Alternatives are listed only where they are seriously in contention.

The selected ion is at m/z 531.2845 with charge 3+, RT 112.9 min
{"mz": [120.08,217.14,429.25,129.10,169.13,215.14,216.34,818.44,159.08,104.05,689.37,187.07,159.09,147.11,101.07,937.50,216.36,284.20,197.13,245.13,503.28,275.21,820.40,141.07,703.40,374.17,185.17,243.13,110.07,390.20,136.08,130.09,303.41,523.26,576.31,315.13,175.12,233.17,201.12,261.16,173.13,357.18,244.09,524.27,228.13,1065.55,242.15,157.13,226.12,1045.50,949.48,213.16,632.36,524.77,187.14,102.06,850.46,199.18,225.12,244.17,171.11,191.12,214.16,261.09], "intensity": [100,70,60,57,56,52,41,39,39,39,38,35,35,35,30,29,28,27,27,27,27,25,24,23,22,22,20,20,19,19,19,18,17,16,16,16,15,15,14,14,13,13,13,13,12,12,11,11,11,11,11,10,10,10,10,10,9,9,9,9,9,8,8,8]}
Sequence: ADQLVQSFAELDKK
Conf.: 99%
Molecular formula: C70H114N18O24; Matched intensity: 32%; Cleavages seen: 9 of 13; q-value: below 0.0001; Protein: Spectrin beta chain, non-erythrocytic 4 (SPTBN4, Q9H254); Order taken from the database: A1-D2, L4-V5, E10-D12
Interpreted peaks: 147.11 is y1, 275.21 is y2, 632.36 is y5, 703.40 is y6, 850.46 is y7, 937.50 is y8, 1065.55 is y9, 187.07 is b2, 315.13 is b3, 129.10 is y1-H2O, 130.09 is y1-NH3, 524.27 is y9-H2O²⁺, 524.77 is y9-NH3²⁺, 159.08 is a2, 357.18 is internal DQL, 101.07 is immonium Q, 102.06 is immonium E, 120.08 is immonium F
Likely also present: ELMWLNEK (2+, m/z 531.77): 243.13 is b2, 374.17 is b3, 390.20 is y3, 503.28 is y4, 689.37 is y5, 820.40 is y6

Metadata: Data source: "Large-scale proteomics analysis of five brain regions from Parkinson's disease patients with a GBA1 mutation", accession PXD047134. The sample was taken from Homo sapiens. Sample details: material: brain tissue; clinical group: idiopathic Parkinson's disease. Digestion enzyme: trypsin. Setup: Q Exactive HF, HCD.